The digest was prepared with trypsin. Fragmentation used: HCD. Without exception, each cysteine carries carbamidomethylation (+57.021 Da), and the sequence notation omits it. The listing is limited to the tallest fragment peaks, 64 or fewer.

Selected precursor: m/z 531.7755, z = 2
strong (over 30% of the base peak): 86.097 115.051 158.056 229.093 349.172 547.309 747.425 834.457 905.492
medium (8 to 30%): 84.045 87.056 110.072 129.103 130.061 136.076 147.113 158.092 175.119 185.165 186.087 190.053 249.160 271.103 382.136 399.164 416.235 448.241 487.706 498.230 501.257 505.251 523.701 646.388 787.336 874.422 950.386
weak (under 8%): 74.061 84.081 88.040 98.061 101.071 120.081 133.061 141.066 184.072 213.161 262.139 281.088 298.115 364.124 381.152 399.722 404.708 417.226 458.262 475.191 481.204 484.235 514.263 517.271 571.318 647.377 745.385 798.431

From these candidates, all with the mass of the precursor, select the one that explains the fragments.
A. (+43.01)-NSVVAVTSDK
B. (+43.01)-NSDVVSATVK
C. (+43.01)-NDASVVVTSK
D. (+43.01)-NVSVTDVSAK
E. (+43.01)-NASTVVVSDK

Option E, (+43.01)-NASTVVVSDK. In terms of matched b and y ions, the counts are 6 for A, 3 for B, 3 for C, 3 for D and 10 for E.

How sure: 0.99
Marked peaks:
m/z 74.061: imm T
m/z 84.081: imm K-NH3
m/z 87.056: imm N
m/z 88.040: imm D
m/z 129.103: y1-H2O
m/z 130.061: a1
m/z 147.113: y1
m/z 158.056: b1
m/z 229.093: b2
m/z 262.139: y2
m/z 298.115: b3-H2O
m/z 349.172: y3
m/z 399.164: b4-H2O
m/z 448.241: y4
m/z 498.230: b5-H2O
m/z 547.309: y5
m/z 747.425: y7
m/z 834.457: y8
m/z 905.492: y9